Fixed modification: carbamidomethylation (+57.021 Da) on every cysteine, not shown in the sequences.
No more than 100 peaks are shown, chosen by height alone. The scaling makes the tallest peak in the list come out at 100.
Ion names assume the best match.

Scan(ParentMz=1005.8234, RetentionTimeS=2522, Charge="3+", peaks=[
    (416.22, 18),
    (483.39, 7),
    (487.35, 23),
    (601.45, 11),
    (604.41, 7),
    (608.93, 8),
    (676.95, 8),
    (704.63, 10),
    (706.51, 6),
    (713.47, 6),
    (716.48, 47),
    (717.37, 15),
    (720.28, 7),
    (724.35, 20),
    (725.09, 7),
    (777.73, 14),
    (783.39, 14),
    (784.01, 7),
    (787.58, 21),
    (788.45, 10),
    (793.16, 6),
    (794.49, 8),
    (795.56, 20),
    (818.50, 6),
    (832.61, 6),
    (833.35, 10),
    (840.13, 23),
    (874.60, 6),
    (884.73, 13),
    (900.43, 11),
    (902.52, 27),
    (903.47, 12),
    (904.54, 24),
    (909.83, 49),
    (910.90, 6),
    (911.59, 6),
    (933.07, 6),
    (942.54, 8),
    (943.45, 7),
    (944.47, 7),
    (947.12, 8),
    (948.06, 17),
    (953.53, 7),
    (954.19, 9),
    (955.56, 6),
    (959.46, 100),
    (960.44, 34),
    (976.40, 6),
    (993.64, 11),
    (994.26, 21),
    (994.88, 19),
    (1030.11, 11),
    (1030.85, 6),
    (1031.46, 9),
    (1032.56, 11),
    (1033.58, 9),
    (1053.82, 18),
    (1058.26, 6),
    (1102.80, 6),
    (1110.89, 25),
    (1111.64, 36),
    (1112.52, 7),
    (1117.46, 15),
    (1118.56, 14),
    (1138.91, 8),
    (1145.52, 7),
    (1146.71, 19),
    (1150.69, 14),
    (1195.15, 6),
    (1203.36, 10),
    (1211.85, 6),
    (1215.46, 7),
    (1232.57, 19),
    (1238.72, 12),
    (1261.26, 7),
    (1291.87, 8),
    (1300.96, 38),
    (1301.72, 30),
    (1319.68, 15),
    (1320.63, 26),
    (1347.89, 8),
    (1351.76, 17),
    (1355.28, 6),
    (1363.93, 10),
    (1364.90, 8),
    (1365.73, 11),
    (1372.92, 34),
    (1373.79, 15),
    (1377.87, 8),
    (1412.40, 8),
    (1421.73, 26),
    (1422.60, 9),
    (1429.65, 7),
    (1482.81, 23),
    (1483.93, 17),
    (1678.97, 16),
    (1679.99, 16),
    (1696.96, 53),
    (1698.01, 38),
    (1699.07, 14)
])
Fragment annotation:
y3+ +QLR	416.22
y4+ +A	487.35
y5+ +N	601.45
y6+ +D	716.48
y7+ +A	787.58
y8+ +D	902.52
y9+ +G	959.46
y11+ +SA	1117.46
y12+ +D	1232.57
y13+ +S	1319.68
y16++ +MTL	833.35
y20++	1053.82
y22++ +AD	1146.71
y23++ +L	1203.36
y26++ +PEL	1372.92
b7+	724.35
b8+ +A	795.56
b12+	1238.72
b13+ +L	1351.76
b14+ +M	1482.81
b16+ +TL	1696.96
b19++ +SDS	993.64
b23++	1150.69
b26++ +DNA	1300.96
y9-NH3+	942.54
b7-H2O+	706.51
b16-H2O+	1678.97
b16-H2O++	840.13
b26-H2O++	1291.87
b28-H2O++	1412.40
y6+ M+1	717.37
y7+ M+1	788.45
y8+ M+1	903.47
y9+ M+1	960.44
b14+ M+1	1483.93
b16-H2O+ M+1	1679.99
b16+ M+1	1698.01
Top hit: SALPELLADAEQLMTLSDSAGDADNAQLR
Assignment confidence: high
Molecular formula: C125H207N35O49S | Mass error: -0.6 ppm | Share of listed intensity explained: 53% | Backbone bonds with an ion: 19 of 28

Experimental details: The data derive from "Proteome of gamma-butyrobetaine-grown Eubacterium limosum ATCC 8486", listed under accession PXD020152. Species of origin: Eubacterium limosum. Sample conditions: strain: ATCC 8486; genome: CP019962.1; material: cells; treatment: gamma-butyrobetaine as growth substrate; dose: 50 mM; medium: defined anaerobic low salt medium. Protein digestion was performed with trypsin. Source instrument: Orbitrap Fusion. The fragment scans are low resolution (about ±0.5 m/z).